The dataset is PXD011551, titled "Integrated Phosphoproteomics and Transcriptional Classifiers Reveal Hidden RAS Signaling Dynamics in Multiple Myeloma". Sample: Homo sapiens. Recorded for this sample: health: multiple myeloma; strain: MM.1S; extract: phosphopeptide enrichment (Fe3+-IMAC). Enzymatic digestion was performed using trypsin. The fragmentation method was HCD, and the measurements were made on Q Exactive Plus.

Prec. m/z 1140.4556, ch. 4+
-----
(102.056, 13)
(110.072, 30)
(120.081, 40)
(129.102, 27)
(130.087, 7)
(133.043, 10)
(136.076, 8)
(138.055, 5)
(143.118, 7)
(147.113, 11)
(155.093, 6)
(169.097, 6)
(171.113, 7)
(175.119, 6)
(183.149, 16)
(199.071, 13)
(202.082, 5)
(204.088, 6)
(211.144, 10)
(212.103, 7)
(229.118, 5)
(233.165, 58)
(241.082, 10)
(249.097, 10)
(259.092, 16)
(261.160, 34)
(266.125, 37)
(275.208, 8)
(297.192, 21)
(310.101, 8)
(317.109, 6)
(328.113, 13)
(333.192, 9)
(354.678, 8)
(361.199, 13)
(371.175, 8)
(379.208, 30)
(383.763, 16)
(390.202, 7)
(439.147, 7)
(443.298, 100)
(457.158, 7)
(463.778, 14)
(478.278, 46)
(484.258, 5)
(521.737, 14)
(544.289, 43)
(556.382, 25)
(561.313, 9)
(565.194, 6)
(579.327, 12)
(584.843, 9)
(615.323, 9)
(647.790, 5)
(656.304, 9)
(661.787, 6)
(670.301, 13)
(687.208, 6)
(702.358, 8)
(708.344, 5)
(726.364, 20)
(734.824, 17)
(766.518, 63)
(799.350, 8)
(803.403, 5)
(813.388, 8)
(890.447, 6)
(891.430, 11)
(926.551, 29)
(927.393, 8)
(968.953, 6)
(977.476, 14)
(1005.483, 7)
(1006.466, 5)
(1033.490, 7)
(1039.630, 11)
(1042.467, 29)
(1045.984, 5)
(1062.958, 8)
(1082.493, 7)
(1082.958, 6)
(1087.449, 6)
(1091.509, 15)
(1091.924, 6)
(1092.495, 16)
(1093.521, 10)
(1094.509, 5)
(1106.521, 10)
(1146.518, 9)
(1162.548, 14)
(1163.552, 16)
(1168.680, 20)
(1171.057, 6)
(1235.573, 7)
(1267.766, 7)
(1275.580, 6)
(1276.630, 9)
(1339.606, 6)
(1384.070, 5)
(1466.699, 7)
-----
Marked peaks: y4 (443.298); y7 (766.518); b4 (478.278); b2 (266.125); b3 (379.208); H immonium (110.072); y8 (926.551); b9 (1042.467); y1-H2O (129.102); y5 (556.382); internal PAK (297.192); b6 (726.364); y10 (1168.680); b13-H3PO4²⁺ (734.824); internal EE (259.092); y7²⁺ (383.763); internal PI-CO (183.149); b9²⁺ (521.737); y8²⁺ (463.778); y17-H3PO4²⁺ (977.476); b3-H2O (361.199); b12-H3PO4²⁺ (670.301); E immonium (102.056); b5 (579.327); y9 (1039.630); y1 (147.113); b2-NH3 (249.097); internal PI (211.144); y19-H3PO4²⁺ (1106.521); internal EE-H2O (241.082); C(cam) immonium (133.043); y10²⁺ (584.843); b5-H2O (561.313); b14-H3PO4²⁺ (799.350); y2 (275.208); b7 (813.388); internal LC(cam)P (371.175); b6-H2O²⁺ (354.678); y21-H3PO4²⁺ (1235.573); y1-NH3 (130.087); internal PA (169.097); internal SND (317.109); b12-H3PO4 (1339.606); y16²⁺ (968.953); b6-H2O (708.344); internal SN (202.082); internal EV (229.118); internal LC(cam)PI (484.258)
Leading candidate: HQIVTM(ox)SNDVS(ph)EEES(ph)EEEEEDS(ph)DEEEVELC(cam)PILPAKK (prob. 0.95)
Modifications: oxidation on M6, phosphorylation on S11, phosphorylation on S15, phosphorylation on S22 and carbamidomethylation on C30; Precursor mass error: +3.4 ppm; Backbone bonds with an ion: 16 of 36; Protein match: Nucleoplasmin-3 (NPM3, O75607); Location: 137-173; Taxon: Homo sapiens; Residues the ladder does not order: H1-Q2, N8-D9, V10-D21, S22-V27, P31-I32, P34-A35